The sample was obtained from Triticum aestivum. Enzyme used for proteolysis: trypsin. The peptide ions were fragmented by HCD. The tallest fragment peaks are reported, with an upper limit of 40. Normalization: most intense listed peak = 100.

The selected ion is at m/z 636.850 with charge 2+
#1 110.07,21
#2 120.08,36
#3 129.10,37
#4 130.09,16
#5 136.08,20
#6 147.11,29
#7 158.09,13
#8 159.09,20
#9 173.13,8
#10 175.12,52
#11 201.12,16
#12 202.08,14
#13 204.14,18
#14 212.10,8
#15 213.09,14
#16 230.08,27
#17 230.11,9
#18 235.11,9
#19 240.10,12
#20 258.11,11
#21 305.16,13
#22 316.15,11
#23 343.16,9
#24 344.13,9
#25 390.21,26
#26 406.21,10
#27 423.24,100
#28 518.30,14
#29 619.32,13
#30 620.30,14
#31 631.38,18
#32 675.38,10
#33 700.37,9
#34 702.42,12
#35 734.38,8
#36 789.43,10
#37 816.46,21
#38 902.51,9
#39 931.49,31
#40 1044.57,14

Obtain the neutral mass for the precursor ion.
The neutral mass is 1271.685 Da, from (m/z − 1.00728) × 2.

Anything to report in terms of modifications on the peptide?
No modification to report.

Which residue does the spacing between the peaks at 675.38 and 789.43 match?
gap=114.05; residue=asparagine (N); residue mass=114.04

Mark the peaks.
  147.11 y1
  204.14 y2
  390.21 y3
  675.38 y6
  789.43 y7
  902.51 y8
  258.11 b2
  129.10 y1-H2O
  130.09 y1-NH3
  240.10 b2-H2O
  230.11 a2
  159.09 immonium W

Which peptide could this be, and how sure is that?
QEILNATIWGK [secure]

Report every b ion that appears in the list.
b2.

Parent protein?
DNA-directed RNA polymerase subunit beta (rpoB, Q9XPS7), residues 1023 to 1033; it is shared, with other genes numbering 4.

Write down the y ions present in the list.
y1, y2, y3, y6, y7 and y8.

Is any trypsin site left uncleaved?
No missed cleavages.